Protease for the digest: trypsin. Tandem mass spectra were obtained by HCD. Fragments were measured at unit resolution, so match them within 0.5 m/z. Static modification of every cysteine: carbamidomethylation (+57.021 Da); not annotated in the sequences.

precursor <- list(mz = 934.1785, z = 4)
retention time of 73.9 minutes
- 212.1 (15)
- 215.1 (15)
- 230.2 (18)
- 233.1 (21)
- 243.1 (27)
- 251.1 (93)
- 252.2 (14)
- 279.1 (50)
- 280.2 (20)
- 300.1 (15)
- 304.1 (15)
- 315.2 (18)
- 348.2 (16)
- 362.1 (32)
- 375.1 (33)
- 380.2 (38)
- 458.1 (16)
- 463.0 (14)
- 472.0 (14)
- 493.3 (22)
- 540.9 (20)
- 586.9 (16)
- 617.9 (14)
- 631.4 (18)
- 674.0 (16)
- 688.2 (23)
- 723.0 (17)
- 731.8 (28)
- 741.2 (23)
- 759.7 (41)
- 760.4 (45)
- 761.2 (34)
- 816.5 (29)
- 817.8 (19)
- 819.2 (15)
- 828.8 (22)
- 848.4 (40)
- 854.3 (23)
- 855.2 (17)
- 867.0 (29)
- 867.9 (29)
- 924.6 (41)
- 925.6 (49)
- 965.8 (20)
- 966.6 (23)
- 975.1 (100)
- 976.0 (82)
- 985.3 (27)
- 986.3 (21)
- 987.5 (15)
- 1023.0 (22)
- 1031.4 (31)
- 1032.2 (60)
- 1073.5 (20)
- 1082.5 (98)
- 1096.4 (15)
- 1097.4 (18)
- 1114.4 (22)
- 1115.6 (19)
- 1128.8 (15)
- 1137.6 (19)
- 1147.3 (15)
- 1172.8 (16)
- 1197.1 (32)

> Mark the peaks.
a2 = 251.1, b2 = 279.1, y2 = 304.1, b3-H2O = 362.1, y3 = 375.1, b3 = 380.2, y8^2 or b4-H2O = 493.3, y10^2 = 631.4, b6 = 741.2, y14^2 = 816.5, y7 = 848.4, b7 = 854.3, y15^2 = 867.0, y16^2 = 924.6, y17^2 = 975.1, y8 = 985.3, y8+i = 986.3, y18^2 = 1031.4, y19^2 = 1082.5, b9 = 1096.4, y9-NH3 = 1097.4, y9 = 1114.4, y9+i = 1115.6, y21^2 = 1197.1

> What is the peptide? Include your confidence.
MFTMDDLNQMDTQTLTDTLGSIFEHSSWIAER 0.99